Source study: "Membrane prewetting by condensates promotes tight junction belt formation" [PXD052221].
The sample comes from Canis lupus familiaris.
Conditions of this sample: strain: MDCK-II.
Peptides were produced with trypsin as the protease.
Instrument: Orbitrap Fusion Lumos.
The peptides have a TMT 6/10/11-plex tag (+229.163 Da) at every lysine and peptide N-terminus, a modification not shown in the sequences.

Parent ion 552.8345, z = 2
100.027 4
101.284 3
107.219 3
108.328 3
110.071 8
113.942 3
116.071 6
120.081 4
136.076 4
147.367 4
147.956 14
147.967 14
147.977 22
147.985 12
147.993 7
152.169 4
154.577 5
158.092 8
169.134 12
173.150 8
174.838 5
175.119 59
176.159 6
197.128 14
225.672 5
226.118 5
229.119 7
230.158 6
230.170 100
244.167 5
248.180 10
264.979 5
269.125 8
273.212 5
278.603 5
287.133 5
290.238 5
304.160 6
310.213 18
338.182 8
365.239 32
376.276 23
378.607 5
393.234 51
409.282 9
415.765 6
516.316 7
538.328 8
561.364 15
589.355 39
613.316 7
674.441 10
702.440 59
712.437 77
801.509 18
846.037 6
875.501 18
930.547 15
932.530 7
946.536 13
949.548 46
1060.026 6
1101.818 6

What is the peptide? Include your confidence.
1. YPVLVER (prob. 95%)

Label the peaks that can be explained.
175.119 y1
304.160 y2
516.316 y4
712.437 y6
393.234 b1
589.355 b3
702.440 b4
801.509 b5
930.547 b6
158.092 y1-NH3
287.133 y2-NH3
365.239 a1
561.364 a3
674.441 a4
169.134 internal PV-CO
197.128 internal PV
229.119 internal VE
310.213 internal PVL
409.282 internal PVLV
538.328 internal PVLVE
136.076 Y immonium
230.170 tag ion